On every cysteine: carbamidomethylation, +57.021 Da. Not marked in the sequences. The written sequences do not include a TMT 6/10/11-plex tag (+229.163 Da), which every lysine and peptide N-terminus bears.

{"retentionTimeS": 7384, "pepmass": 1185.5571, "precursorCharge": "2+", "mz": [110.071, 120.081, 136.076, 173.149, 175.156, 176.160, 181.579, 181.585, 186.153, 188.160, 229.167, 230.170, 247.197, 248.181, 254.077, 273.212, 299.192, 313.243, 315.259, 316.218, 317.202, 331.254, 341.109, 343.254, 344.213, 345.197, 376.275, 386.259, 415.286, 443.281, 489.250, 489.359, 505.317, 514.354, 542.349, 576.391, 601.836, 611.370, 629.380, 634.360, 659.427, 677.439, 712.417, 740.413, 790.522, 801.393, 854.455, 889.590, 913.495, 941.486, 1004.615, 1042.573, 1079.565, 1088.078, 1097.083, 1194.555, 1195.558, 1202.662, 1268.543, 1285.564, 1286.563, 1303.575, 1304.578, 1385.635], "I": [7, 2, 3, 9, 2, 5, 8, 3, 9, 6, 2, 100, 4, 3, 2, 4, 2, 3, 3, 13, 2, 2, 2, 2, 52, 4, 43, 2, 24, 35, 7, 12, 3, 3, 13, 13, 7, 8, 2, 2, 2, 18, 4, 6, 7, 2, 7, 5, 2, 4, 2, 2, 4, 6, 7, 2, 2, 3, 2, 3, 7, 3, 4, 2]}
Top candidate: NVVS(+79.97)ENSCS(+79.97)DVITSLK - 70%; alternatively NVVSENS(+79.97)CS(+79.97)DVITSLK - 25%; alternatively NVVS(+79.97)ENS(+79.97)CSDVITSLK - 5%
Too few site-determining ions to place the modification firmly.
Protein: Phosphatase (PF3D7_0208400, O96171)
Precursor neutral mass: 2369.100 Da
Interpreted peaks, taking the likeliest candidate: {"230.170": "intact tag", "344.213": "b_1", "376.275": "y_1", "443.281": "b_2", "415.286": "a_2", "677.439": "y_4", "316.218": "a_1", "576.391": "y_3", "542.349": "b_3", "489.359": "y_2", "611.370": "b_4-H3PO4", "790.522": "y_5", "854.455": "b_6-H3PO4", "740.413": "b_5-H3PO4", "889.590": "y_6", "941.486": "b_7-H3PO4", "514.354": "a_3", "659.427": "y_4-H2O", "1004.615": "y_7"}

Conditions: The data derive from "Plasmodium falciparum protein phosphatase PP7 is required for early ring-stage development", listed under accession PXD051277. Sample species: Plasmodium falciparum 3D7. Digestion enzyme: trypsin. Setup: Orbitrap Eclipse, HCD.